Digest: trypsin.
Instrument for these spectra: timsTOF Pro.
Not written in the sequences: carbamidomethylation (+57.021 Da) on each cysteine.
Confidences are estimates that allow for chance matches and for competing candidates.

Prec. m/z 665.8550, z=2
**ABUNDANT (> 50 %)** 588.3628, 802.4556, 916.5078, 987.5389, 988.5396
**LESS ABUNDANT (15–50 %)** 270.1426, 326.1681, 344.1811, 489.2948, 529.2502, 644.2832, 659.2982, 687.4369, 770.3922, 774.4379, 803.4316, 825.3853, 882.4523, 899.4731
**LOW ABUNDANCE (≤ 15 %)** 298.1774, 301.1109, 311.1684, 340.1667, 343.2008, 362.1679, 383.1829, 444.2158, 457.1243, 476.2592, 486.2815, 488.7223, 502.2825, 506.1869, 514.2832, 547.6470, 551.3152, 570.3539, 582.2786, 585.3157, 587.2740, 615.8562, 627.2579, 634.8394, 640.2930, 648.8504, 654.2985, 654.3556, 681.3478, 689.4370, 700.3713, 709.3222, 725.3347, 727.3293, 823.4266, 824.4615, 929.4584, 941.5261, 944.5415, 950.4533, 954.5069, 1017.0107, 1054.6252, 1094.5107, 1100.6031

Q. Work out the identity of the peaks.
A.
489.2948	y5
588.3628	y6 +V
687.4369	y7 +V
802.4556	y8 +D
916.5078	y9 +N
987.5389	y10 +A
1100.6031	y11 +I
344.1811	b3 +ETI
529.2502	b5 +AN
644.2832	b6 +D
929.4584	b9 +VVS
570.3539	y6-H2O
899.4731	y9-NH3
326.1681	b3-H2O
627.2579	b6-NH3
725.3347	b7-H2O
825.3853	b8-NH3
301.1109	int(AND)
988.5396	y10 isotope

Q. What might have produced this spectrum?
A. ETIANDVVSLAAK (confidence 99%)

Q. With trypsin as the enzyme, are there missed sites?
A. No missed cleavages.

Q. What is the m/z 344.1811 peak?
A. The peak at m/z 344.1811 belongs to b3, i.e. the first 3 residues (ETI), charge 1+.